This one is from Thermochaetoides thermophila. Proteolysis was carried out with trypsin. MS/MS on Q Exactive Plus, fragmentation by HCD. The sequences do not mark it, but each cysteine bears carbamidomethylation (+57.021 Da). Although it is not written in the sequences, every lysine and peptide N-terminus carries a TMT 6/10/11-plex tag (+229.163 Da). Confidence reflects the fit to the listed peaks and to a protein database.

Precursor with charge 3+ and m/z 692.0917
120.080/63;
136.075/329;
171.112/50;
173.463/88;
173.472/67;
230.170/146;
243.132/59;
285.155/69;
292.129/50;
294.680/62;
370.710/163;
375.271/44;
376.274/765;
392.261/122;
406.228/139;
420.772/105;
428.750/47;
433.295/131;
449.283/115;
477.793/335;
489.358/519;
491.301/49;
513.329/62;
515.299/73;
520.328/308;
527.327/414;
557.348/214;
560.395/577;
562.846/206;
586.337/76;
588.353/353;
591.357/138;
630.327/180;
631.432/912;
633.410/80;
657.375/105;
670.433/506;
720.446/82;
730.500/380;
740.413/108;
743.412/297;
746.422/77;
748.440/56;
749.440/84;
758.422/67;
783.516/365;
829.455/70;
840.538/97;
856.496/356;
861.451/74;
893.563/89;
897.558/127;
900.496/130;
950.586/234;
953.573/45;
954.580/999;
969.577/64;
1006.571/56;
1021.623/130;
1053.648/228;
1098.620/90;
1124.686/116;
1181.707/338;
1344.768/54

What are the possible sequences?
  DLVIIGGGVAGYVAAIK | firm, 99%

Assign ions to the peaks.
mz,ion
954.580,b8
631.432,y4
376.274,y1
560.395,y3
489.358,y2
670.433,b4
730.500,y5
783.516,b5
1181.707,b11
136.075,immonium Y
950.586,y7
1053.648,b9
557.348,b3
230.170,intact tag
1021.623,y8
897.558,b7
1124.686,b10
840.538,b6
893.563,y6
285.155,int IGGG
1344.768,b12
292.129,int AGY
171.112,int IG

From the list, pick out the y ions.
y1, y2, y3, y4, y5, y6, y7 and y8.

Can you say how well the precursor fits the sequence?
Compared with the calculated m/z (692.0941), the error amounts to -3.4 ppm.

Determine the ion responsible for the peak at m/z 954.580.
Identity of m/z 954.580: b8 - the first 8 residues (DLVIIGGG), charge 1+.